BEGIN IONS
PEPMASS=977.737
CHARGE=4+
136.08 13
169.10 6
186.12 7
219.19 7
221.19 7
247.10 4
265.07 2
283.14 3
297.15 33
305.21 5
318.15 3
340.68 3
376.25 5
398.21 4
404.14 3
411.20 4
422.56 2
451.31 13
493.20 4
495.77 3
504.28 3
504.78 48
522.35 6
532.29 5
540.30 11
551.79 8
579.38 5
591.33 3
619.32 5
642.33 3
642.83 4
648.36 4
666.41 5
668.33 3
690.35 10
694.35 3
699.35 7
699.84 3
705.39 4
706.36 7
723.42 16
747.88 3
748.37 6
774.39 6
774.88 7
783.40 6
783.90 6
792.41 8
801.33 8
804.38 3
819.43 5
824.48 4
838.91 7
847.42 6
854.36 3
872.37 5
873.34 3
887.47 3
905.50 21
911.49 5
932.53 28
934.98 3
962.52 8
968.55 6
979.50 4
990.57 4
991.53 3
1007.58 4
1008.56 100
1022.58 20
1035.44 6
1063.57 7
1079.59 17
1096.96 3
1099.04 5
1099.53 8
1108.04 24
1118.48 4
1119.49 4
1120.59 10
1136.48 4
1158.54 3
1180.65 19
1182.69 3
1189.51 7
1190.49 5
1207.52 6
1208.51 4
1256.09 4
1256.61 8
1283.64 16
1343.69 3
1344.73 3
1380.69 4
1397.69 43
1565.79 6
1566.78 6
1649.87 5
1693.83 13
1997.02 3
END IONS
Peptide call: (itraq8)-GGATGGSIGTGYNPAQPASAASSNDAYTAPSTGSGAK(itraq8)
Confidence: almost certain, 99%
Calculated monoisotopic mass: 3906.9081 Da
Backbone bonds with an ion: 22 of 36
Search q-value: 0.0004
Observed mass: 3906.919 Da
Residues whose order the peaks leave open: G1-G5, P14-A15, P17-A26
Ions assigned:
136.08  Y immonium
169.10  internal-PA
297.15  internal-PAQ
411.20  internal-NPAQ
451.31  y_1
495.77  y_8-H2O^2
504.78  y_8^2
522.35  y_2
540.30  y_9^2
579.38  y_3
648.36  b_5
666.41  y_4
699.35  y_12-NH3^2
705.39  b_6
723.42  y_5
792.41  b_7
824.48  y_6
905.50  b_8
911.49  y_7
962.52  b_9
990.57  y_8-H2O
991.53  y_8-NH3
1008.56  y_8
1063.57  b_10
1079.59  y_9
1099.04  y_21-H2O^2
1099.53  y_21-NH3^2
1108.04  y_21^2
1120.59  b_11
1180.65  y_10
1256.09  y_24^2
1283.64  b_12
1343.69  y_11
1380.69  b_13-NH3
1397.69  b_13
1565.79  b_15
1566.78  b_15 M+1
1693.83  b_16

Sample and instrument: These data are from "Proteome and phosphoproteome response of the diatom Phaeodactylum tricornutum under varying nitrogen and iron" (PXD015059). Sample: Phaeodactylum tricornutum. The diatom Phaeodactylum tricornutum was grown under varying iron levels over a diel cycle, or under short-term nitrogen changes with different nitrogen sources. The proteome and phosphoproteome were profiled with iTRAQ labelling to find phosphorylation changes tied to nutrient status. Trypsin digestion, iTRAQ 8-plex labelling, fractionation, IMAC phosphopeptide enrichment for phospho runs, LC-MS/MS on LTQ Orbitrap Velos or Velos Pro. Conditions of this sample: material: cells. Proteins were cut into peptides with trypsin. The instrument in this experiment was LTQ Orbitrap Velos.